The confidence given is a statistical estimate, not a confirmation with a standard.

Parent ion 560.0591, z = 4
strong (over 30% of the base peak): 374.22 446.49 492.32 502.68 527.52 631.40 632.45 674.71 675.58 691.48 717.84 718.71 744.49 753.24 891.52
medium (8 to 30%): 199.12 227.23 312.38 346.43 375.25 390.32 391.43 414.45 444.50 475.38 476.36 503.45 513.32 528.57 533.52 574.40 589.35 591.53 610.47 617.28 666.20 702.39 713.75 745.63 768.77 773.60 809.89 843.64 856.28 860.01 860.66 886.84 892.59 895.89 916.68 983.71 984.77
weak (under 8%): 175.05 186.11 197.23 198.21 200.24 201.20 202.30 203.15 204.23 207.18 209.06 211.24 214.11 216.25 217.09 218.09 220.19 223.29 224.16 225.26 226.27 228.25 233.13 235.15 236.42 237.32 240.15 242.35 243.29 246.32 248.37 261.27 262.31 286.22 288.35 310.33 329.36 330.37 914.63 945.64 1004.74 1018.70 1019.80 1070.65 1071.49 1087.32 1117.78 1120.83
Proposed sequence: (cam)-KYVATLGVEVHPLVFHTNR (low, 40%); K(cam)YVATLGVEVHPLVFHTNR (very low, 30%)
Too few site-determining ions to place the modification firmly.
Identified fragments (top candidate):
186.11 b1+
374.22 y9+++
390.32 y3+
492.32 y8++
502.68 y13+++
527.52 y4+
610.47 y10++
674.71 y11++
753.24 y13++
773.60 y6+ or b14-H2O++
809.89 y14++
856.28 b15++
860.01 y15++
895.89 y16++
983.71 y8+
984.77 y8+ M+1
1018.70 b9+
1019.80 b9+ M+1
1117.78 b10+

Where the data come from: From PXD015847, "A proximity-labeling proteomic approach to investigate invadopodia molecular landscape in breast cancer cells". The sample was taken from Homo sapiens. Experimental condition: strain: MDA-MB-231; material: cells; extract: avidin pulldown of biotinylated proteins. The protease used was trypsin. Spectra were acquired on LTQ Orbitrap Velos. Fragment tolerance: 0.5 m/z.